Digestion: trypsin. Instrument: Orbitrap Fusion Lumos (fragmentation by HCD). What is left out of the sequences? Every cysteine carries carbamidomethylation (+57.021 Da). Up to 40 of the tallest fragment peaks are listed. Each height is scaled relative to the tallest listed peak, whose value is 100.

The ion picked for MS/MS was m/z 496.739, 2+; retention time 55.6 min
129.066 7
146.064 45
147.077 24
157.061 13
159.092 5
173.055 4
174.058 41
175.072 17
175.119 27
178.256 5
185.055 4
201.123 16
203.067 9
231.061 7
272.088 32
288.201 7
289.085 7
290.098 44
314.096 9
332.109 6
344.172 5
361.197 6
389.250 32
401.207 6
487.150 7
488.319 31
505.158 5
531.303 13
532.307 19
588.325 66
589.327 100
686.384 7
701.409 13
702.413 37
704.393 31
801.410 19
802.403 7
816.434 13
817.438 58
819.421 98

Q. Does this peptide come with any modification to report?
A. Yes, the peptide bears acetylation on the N-terminus.

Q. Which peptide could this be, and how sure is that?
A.
1. [Acetyl]-MDESSILR, probability 99%

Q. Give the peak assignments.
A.
y1 175.119
y2 288.201
y4 488.319
y6 704.393
y7 819.421
b1 174.058
b2 289.085
b4 505.158
y6-H2O 686.384
y7-H2O 801.410
y7-H2O^2 401.207
b4-H2O 487.150
a1 146.064
int(DES-H2O) 314.096
int(DES) 332.109
Likely also present: SSDLGGLWR, 2+, precursor 495.75. Ions: b2 175.072, b3 290.098, y2 361.197, y4 531.303, y5 588.325, y6 701.409, y7 816.434